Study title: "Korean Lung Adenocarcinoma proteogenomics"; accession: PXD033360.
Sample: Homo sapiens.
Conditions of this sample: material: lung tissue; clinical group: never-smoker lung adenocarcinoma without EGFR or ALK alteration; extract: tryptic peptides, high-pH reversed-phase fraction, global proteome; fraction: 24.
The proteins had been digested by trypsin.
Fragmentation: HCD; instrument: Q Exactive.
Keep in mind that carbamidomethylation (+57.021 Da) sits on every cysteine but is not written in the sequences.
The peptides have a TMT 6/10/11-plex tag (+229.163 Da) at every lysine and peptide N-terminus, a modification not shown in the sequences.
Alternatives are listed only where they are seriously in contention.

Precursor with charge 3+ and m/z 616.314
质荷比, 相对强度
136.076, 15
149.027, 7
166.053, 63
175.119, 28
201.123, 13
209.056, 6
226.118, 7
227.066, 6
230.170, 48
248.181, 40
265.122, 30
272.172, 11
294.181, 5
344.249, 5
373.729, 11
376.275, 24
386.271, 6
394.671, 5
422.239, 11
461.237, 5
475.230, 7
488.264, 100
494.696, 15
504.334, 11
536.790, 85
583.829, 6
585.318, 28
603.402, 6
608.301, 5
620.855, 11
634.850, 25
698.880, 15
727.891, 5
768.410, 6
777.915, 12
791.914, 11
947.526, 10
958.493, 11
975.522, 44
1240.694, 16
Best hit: RPQYSNPPVQGEVM[Oxidation] (99%)
PTMs: oxidation on M14
Elemental formula: C77[13C]4H128N21[15N]O25S
Calculated monoisotopic mass: 1845.9246 Da
Share of listed intensity explained: 69%
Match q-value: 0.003
Protein: Y-box-binding protein 1 (YBX1, P67809)
Position in protein: 205-218
Species: Homo sapiens
Precursor neutral mass: 1845.920 Da
Peptide ends: one end was not made by the enzyme
Stretches of unproven order: P2-N6, G11-E12
Assigned peaks: 136.076 [imm(Y)], 166.053 [y(1)+], 201.123 [y(2)-CH4SO+], 226.118 [internal-PQ], 230.170 [cleaved tag], 265.122 [y(2)+], 294.181 [internal-PPV], 386.271 [b(1)+], 422.239 [b(5)-H2O++], 488.264 [b(6)++], 536.790 [b(7)++], 585.318 [b(8)++], 608.301 [internal-PPVQGE], 634.850 [b(9)++], 698.880 [b(10)++], 791.914 [b(12)++], 947.526 [a(6)+], 958.493 [b(6)-NH3+], 975.522 [b(6)+]